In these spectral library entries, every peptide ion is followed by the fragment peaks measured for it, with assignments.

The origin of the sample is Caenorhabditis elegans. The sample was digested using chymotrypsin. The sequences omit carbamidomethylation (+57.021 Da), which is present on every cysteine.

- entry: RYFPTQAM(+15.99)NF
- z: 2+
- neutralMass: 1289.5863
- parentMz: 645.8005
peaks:
120.081 44 immonium F
129.102 43
138.055 11
155.082 8
166.086 18 y1
181.097 8
197.128 8
200.071 13
201.124 7
202.053 8
210.025 9
217.064 7
219.080 17
221.092 23
234.124 7
242.113 7
245.093 8
246.076 30
262.086 8
263.103 25 y2-NH3
280.129 26 y2
292.177 7 a2
309.155 7 internal PTQ-H2O
320.171 16 b2
324.120 8
327.167 11 internal PTQ
334.107 11
346.141 8
410.139 10 y3-NH3
416.194 8
427.165 9 y3
432.722 15 b7++
433.220 37
439.246 49 a3
444.229 8
460.186 7
467.241 87 b3
478.194 32
482.755 8
514.307 9
518.310 23
545.321 8
546.305 42
600.353 7
605.289 8
617.378 100
621.315 7
637.345 11 a5
664.357 12
665.343 35 b5
682.367 10
721.378 9
749.375 11
765.405 35 a6
775.389 29 b6-H2O
793.401 60 b6
819.418 8
836.442 64 a7
864.438 55 b7
919.480 46
947.475 26 b8-CH4SO
1011.473 24 b8
1062.504 27
1126.504 11
//
Conf.: 99%

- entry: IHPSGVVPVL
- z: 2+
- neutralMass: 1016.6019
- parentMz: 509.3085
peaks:
110.071 6 immonium H
120.081 9
129.102 19
132.102 13 y1
136.076 4
141.102 5
166.061 10
166.086 10
169.098 5
169.134 58
178.297 5
183.149 24
185.092 9
186.124 9
188.071 5
197.129 49
197.165 15
199.181 7
201.124 5
211.144 27
223.156 6 a2
224.104 5 internal PSG-H2O
226.155 17
231.170 7 y2
234.124 14
242.114 7 internal PSG
251.151 28 b2
254.187 5
268.166 13
271.213 14
281.197 41
299.208 96
309.192 5
313.187 15
324.228 5
328.224 31 y3
339.239 7
341.182 40 internal PSGV
351.240 8
367.271 11
378.252 6
379.235 6
381.251 7
384.298 9
394.282 16
395.712 8
396.261 80
412.257 14
412.293 62
422.241 7
440.251 41 internal PSGVV
481.311 5
481.350 94
491.335 17
492.258 4 b5
506.262 16
553.337 9
563.331 8 a6
591.326 53 b6
662.399 13 a7
672.382 7 b7-H2O
690.395 100 b7
690.462 6
886.515 5 b9
//
Conf.: 99%